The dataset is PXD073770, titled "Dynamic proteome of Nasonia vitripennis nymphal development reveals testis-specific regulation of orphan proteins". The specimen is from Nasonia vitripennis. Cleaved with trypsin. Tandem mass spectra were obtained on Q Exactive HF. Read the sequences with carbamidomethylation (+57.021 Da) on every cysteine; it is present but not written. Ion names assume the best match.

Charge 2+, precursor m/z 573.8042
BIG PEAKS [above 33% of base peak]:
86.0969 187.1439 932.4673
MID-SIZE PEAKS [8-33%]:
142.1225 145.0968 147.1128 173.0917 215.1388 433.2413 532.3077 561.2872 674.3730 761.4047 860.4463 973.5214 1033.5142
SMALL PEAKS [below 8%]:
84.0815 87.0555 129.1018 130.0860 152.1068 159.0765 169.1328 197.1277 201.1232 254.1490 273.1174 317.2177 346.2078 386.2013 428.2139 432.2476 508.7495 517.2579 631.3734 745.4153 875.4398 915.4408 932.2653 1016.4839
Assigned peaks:
84.08 → imm. K-NH3
86.10 → imm. L/I
87.06 → imm. N
129.10 → y1-H2O+
130.09 → y1-NH3+
147.11 → y1+
159.08 → int TG
187.14 → a2+
197.13 → b2-H2O+
201.12 → int SI
215.14 → b2+
254.15 → b3-H2O+
273.12 → int TGN
317.22 → y3+
386.20 → b4+
432.25 → y4+
508.75 → y10-NH3++
517.26 → y10++
561.29 → y5+
674.37 → y6+
761.40 → y7+
875.44 → y8+
915.44 → y9-NH3+
932.47 → y9+
1016.48 → y10-NH3+
1033.51 → y10+
Call: ITGNSIEDAVK (prob. 0.99)
Modified residues: none
Elemental formula: C48H83N13O19
Calculated monoisotopic mass: 1145.5928 Da
Backbone bonds with an ion: 9 of 10
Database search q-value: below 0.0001
Observed mass: 1145.594 Da
Stretches of unproven order: A9-V10